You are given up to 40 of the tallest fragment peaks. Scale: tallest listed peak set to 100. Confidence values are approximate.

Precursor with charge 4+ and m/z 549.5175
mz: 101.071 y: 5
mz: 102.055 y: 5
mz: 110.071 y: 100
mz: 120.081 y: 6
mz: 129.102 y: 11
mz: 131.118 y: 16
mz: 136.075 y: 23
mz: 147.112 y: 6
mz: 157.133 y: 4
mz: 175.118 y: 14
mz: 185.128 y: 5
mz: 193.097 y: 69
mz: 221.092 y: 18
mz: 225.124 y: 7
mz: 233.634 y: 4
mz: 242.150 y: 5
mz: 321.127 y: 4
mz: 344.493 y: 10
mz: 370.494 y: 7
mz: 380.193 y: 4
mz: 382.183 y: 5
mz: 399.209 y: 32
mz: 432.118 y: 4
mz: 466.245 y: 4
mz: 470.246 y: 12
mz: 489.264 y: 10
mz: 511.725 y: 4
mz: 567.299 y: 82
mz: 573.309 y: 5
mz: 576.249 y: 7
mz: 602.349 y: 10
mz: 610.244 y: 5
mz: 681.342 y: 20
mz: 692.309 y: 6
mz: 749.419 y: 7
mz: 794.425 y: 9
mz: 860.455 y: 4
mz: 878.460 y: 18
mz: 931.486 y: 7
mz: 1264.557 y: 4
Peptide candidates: {"QGLITLQDDELHINPAHSR with a calcium ion in place of two protons (+37.947 Da); the site is not settled": "tentative"}
Measured neutral mass: 2194.041 Da
Assignments: {"101.071": "a1", "102.055": "imm(E)", "110.071": "imm(H)", "175.118": "y1", "242.150": "internal-LQ", "380.193": "internal-ELH", "382.183": "y3-NH3", "399.209": "y3", "466.245": "y8 2+", "470.246": "y4", "567.299": "y5", "681.342": "y6", "692.309": "b12-H2O 2+", "794.425": "y7", "931.486": "y8"}

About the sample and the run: The sample: material: cell-free expression reaction (PURE system); time: 16 h at 37 °C; extract: tryptic digest. Digestion was done with trypsin. The instrument was Q Exactive.